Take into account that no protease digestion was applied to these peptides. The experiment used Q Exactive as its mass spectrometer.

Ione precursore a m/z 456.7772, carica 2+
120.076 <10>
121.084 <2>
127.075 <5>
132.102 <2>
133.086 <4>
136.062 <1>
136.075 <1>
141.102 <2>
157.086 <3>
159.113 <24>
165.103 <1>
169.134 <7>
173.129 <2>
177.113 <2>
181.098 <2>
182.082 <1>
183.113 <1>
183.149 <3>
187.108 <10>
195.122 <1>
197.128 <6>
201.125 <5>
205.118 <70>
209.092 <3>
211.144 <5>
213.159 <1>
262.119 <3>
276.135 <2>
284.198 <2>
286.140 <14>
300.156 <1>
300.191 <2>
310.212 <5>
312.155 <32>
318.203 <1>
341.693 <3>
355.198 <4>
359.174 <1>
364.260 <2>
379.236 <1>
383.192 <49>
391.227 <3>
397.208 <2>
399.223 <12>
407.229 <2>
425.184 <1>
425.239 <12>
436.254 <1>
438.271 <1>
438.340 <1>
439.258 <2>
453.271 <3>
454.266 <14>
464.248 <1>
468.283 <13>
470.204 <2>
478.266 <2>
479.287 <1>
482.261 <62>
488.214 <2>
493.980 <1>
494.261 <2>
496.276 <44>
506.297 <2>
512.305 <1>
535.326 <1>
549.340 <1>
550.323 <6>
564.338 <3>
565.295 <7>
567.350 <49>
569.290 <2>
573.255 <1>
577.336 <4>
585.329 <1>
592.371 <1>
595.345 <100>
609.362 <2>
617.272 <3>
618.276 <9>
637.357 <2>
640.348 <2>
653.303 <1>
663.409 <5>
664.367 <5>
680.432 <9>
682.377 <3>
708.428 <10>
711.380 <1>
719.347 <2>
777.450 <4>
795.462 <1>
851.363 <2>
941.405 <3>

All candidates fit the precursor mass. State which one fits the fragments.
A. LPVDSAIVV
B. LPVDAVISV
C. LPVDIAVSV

Answer: B, LPVDAVISV.

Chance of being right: 0.99
Annotation:
- 183.15: a2
- 187.11: y2-18
- 205.12: y2
- 211.14: b2
- 284.20: internal-AVI
- 286.14: internal-VDA
- 300.19: y3-18
- 310.21: b3
- 312.16: internal-PVD
- 318.20: y3
- 383.19: internal-PVDA
- 399.22: internal-DAVI
- 407.23: b4-18
- 425.24: b4
- 468.28: a5
- 478.27: b5-18
- 482.26: internal-PVDAV
- 496.28: b5
- 567.35: a6
- 577.34: b6-18
- 585.33: y6-18
- 595.35: b6
- 680.43: a7
- 708.43: b7
- 777.45: b8-18
- 795.46: b8